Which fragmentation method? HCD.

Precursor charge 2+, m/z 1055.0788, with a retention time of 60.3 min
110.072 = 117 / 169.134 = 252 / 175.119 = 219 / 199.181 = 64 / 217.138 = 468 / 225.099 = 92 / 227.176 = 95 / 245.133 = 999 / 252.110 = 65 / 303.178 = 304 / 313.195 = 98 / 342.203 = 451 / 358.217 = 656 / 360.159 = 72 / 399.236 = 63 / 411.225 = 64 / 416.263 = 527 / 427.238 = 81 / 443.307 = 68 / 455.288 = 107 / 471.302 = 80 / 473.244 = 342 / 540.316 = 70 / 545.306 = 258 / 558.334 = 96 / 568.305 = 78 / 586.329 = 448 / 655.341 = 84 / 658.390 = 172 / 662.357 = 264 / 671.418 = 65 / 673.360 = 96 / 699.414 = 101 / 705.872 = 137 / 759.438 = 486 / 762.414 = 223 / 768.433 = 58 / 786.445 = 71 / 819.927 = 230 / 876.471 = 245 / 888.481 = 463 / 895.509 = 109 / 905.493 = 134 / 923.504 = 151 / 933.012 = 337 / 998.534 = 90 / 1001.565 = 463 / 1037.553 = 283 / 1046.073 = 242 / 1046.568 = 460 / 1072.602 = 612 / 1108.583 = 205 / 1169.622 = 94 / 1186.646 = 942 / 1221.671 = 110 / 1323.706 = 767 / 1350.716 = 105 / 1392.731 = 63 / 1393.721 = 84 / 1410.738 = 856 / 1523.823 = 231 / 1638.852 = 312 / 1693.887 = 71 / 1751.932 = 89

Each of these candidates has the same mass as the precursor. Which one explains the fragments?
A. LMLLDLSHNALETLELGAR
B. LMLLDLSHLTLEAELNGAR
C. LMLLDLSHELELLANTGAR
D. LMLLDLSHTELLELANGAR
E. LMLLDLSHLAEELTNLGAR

A = LMLLDLSHNALETLELGAR. Count of matched b and y ions: 34 for A, 22 for B, 22 for C, 22 for D and 24 for E.

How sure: very strong
Peak identities: 110.07 [immonium H] | 175.12 [y1] | 199.18 [int(LL-CO)] | 217.14 [a2] | 225.10 [int(SH)] | 227.18 [int(LL)] | 245.13 [b2] | 252.11 [int(HN)] | 303.18 [y3] | 342.20 [int(LLD)] | 358.22 [b3] | 399.24 [y4-NH3] | 416.26 [y4] | 443.31 [a4] | 455.29 [int(LLDL)] | 471.30 [b4] | 473.24 [int(MLLD)] | 545.31 [y5] | 558.33 [a5] | 586.33 [b5] | 658.39 [y6] | 662.36 [y12^2+] | 671.42 [a6] | 699.41 [b6] | 705.87 [y13^2+] | 759.44 [y7] | 762.41 [y14^2+] | 768.43 [b7-H2O] | 786.45 [b7] | 819.93 [y15^2+] | 876.47 [y16^2+] | 888.48 [y8] | 895.51 [a8] | 905.49 [b8-H2O] | 923.50 [b8] | 933.01 [y17^2+] | 998.53 [y18^2+] | 1001.57 [y9] | 1037.55 [b9] | 1046.07 [prec-H2O^2+] | 1046.57 [prec-NH3^2+] | 1072.60 [y10] | 1108.58 [b10] | 1169.62 [y11-NH3] | 1186.65 [y11] | 1221.67 [b11] | 1323.71 [y12] | 1350.72 [b12] | 1392.73 [y13-H2O] | 1393.72 [y13-NH3] | 1410.74 [y13] | 1523.82 [y14] | 1638.85 [y15] | 1693.89 [b15] | 1751.93 [y16]